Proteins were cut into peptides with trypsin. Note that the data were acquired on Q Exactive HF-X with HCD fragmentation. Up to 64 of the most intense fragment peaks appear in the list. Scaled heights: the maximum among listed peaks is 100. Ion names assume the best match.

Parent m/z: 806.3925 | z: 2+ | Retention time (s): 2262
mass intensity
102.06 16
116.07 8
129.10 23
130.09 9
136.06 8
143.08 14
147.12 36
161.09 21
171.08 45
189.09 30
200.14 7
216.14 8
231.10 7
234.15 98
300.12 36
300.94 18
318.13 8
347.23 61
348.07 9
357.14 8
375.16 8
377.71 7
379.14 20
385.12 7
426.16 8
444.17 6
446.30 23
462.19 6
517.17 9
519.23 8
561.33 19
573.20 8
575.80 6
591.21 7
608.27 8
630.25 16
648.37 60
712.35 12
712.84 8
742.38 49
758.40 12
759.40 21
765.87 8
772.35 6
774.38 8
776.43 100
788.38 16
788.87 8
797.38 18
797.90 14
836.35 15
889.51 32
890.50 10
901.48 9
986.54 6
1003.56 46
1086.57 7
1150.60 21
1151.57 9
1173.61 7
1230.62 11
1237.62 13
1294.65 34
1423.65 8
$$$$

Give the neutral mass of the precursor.
1610.770 Da, from (m/z − 1.00728) × 2.

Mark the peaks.
102.06 -> imm. E; 129.10 -> y1-H2O; 130.09 -> y1-NH3; 147.12 -> y1; 161.09 -> a2; 171.08 -> b2-H2O; 189.09 -> b2; 216.14 -> y2-H2O; 231.10 -> TE internal; 234.15 -> y2; 300.12 -> b3-H2O; 318.13 -> b3; 347.23 -> y3; 357.14 -> b4-H2O; 375.16 -> b4; 444.17 -> b5-H2O; 446.30 -> y4; 462.19 -> b5; 561.33 -> y5; 575.80 -> y10++; 591.21 -> b6-H2O; 648.37 -> y6; 712.35 -> y13++; 759.40 -> y7-NH3; 776.43 -> y7; 797.38 -> prec-H2O++; 836.35 -> b8; 889.51 -> y8; 986.54 -> y9-NH3; 1003.56 -> y9; 1150.60 -> y10; 1237.62 -> y11; 1294.65 -> y12

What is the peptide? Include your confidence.
STEGSM[Oxidation]NIQSDVLSK [high]

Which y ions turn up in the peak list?
y1, y2, y3, y4, y5, y6, y7, y8, y9, y10, y11, y12 and y13.

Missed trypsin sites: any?
There are none.